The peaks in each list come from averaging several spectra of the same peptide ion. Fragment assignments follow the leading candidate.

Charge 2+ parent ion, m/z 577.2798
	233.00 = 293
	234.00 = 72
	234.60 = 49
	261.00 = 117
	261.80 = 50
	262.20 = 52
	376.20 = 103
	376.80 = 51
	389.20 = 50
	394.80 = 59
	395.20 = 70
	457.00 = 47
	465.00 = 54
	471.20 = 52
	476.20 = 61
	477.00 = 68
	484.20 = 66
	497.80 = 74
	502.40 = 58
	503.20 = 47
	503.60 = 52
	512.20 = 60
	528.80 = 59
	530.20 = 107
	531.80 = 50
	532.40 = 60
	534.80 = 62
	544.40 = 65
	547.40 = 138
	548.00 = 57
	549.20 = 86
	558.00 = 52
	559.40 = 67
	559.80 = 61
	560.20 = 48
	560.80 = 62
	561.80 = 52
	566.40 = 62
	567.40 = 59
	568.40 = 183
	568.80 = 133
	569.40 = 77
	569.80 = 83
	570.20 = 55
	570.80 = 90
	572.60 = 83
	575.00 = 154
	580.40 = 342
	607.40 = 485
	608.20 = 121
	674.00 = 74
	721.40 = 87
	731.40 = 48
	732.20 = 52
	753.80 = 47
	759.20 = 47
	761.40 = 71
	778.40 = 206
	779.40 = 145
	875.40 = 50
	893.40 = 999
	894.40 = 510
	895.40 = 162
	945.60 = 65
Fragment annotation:
- 395.20: y3
- 607.40: y5
- 721.40: y6
- 778.40: y7
- 893.40: y8
- 376.20: b3
- 547.40: b5
- 761.40: y7-NH3
- 875.40: y8-H2O
- 530.20: b5-NH3
- 731.40: a7
- 568.40: p-H2O++
- 894.40: y8 isotope
Peptide: FLDGNPDFTK (confident, 99%)
Theoretical neutral mass: 1152.5451 Da
Explained intensity: 43%
Bonds covered: 5 of 9
Residues the ladder does not order: F1-L2, P6-D7, F8-K10

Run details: This one is from Danio rerio. Fragmentation method: CID. Low-resolution MS/MS; allow 0.5 m/z on fragment masses.